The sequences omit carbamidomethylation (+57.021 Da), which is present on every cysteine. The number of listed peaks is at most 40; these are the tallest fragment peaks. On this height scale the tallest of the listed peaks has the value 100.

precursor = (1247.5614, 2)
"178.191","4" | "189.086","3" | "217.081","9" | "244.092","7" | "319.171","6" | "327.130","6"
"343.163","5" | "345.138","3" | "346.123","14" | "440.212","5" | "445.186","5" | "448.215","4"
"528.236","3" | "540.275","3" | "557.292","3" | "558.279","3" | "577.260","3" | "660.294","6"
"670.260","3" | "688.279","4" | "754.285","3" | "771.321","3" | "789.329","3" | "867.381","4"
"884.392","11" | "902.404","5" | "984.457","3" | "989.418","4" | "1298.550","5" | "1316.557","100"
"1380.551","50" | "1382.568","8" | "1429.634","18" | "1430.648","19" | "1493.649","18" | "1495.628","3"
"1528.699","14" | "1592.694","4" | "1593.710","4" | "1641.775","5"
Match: SEEVNETLVIPTEEAEM[Oxidation]EESGR (high, 99%)
Modified residues: oxidation on M17
Theoretical neutral mass: 2493.1065 Da
Error: +0.7 ppm
Matched intensity: 85%
Cleavages seen: 12 of 21
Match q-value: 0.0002
Neutral mass: 2493.108 Da
Order not shown by the fragments: S1-E2, N5-E6, P11-A15, E16-M17, S20-R22
Ions assigned: 319.171 [y3], 448.215 [y4], 577.260 [y5], 1380.551 [y12], 1493.649 [y13], 1592.694 [y14], 217.081 [b2], 346.123 [b3], 445.186 [b4], 688.279 [b6], 789.329 [b7], 902.404 [b8], 1641.775 [b15], 660.294 [y6-CH4SO], 989.418 [y9-CH4SO], 1316.557 [y12-CH4SO], 1429.634 [y13-CH4SO], 1528.699 [y14-CH4SO], 670.260 [b6-H2O], 771.321 [b7-H2O], 884.392 [b8-H2O], 984.457 [b9-NH3], 189.086 [a2], 327.130 [internal NET-H2O], 345.138 [internal NET], 1430.648 [y13-CH4SO M+1], 1593.710 [y14 M+1]

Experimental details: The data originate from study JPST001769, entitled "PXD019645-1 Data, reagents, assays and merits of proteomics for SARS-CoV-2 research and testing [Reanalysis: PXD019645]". The peptides result from digestion with trypsin. The experiment used Orbitrap Fusion Lumos as its mass spectrometer.